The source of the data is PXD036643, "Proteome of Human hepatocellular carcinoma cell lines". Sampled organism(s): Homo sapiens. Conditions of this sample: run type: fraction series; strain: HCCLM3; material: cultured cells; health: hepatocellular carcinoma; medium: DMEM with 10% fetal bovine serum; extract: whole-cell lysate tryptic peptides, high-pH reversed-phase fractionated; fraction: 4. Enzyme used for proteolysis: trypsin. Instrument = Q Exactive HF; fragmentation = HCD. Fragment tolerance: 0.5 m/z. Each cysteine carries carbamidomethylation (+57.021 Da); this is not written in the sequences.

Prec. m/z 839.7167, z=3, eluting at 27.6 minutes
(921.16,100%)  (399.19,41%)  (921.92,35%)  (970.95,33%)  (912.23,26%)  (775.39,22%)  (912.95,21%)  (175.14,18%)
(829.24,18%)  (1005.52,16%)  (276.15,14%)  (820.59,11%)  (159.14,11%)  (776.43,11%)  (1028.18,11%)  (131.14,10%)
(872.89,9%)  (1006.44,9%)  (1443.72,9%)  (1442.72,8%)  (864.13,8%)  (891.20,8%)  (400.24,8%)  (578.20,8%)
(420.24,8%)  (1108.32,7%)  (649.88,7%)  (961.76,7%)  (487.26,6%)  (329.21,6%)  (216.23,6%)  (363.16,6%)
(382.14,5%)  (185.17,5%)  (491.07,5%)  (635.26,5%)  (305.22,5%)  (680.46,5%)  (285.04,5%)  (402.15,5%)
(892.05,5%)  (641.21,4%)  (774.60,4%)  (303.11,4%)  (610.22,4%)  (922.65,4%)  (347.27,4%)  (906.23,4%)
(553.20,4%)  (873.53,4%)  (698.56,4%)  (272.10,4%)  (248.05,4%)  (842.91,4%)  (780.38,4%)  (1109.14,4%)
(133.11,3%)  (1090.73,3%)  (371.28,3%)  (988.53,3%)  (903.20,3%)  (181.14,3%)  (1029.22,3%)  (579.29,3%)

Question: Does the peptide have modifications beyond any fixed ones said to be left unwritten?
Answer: None to report.

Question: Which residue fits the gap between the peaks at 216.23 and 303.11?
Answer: Measured gap 86.88 versus residue mass 87.03: a match to serine (S).

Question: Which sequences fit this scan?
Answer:
- SAGSCDVPSPFNHRPGSHLDSHR (almost certain, 99%)

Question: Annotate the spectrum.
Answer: 175.14: y1 | 399.19: y3 | 1005.52: y9 | 649.88: y11^2 | 780.38: y13^2 | 829.24: y14^2 | 872.89: y15^2 | 921.16: y16^2 | 970.95: y17^2 | 1028.18: y18^2 | 1108.32: y19^2 | 159.14: b2 | 216.23: b3 | 303.11: b4 | 578.20: b6 | 988.53: y9-NH3 | 912.23: y16-H2O^2 | 285.04: b4-H2O | 131.14: a2 | 400.24: y3+i | 579.29: b6+i | 1006.44: y9+i

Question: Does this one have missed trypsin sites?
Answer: Missed cleavages: none.

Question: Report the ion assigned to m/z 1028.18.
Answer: m/z 1028.18 is identified as y18^2, representing the last 18 residues (DVPSPFNHRPGSHLDSHR), charge 2+.

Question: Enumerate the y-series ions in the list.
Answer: y1, y3, y9, y11, y13, y14, y15, y16, y17, y18 and y19.